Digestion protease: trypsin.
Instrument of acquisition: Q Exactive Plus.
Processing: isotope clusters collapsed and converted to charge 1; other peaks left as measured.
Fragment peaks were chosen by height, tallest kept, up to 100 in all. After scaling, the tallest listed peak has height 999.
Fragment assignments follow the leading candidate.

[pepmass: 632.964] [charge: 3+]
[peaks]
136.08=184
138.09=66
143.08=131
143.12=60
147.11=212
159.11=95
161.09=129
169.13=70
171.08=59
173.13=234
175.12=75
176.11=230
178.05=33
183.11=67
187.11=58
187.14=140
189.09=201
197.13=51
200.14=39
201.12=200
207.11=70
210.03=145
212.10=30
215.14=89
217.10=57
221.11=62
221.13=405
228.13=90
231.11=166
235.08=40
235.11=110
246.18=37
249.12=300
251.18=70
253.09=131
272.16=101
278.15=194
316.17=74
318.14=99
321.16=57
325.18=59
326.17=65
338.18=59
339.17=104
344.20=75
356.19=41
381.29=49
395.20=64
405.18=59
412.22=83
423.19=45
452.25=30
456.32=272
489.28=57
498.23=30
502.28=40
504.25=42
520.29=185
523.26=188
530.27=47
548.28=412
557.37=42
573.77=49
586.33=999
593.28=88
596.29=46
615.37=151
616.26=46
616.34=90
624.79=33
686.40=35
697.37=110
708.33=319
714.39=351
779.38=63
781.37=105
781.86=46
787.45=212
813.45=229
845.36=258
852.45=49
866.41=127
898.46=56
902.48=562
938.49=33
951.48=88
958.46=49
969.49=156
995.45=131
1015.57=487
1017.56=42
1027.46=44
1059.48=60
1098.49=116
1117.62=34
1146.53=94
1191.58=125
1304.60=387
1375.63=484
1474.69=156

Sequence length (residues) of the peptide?
Number of residues: 17.

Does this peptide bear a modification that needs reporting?
No, none to report.

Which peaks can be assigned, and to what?
y1+ +K 147.11; y2+ +M 278.15; y6+ 845.36; y7+ +L 958.46; y8+ +T 1059.48; y9+ +S 1146.53; y9++ 573.77; y12+ +AGT 1375.63; y13+ +V 1474.69; y14++ +S 781.37; b2+ +ST 189.09; b4+ +FS 423.19; b6+ +VA 593.28; b13+ 1304.60; b2-H2O+ 171.08; b3-H2O+ 318.14; b4-H2O+ 405.18; b5-H2O+ 504.25; a2+ 161.09; VAG internal 228.13

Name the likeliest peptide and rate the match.
STFSVAGTSTLHDWEMK
Certainty: 0.99
Competing matches: none in contention

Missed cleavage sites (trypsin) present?
Missed cleavages: none.

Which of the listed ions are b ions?
b2, b4, b6 and b13.

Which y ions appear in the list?
y1, y2, y6, y7, y8, y9, y12, y13 and y14.

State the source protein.
YceI-like domain-containing protein (SAMN05444388_101123, A0A1M5FVS6), residues 34 to 50.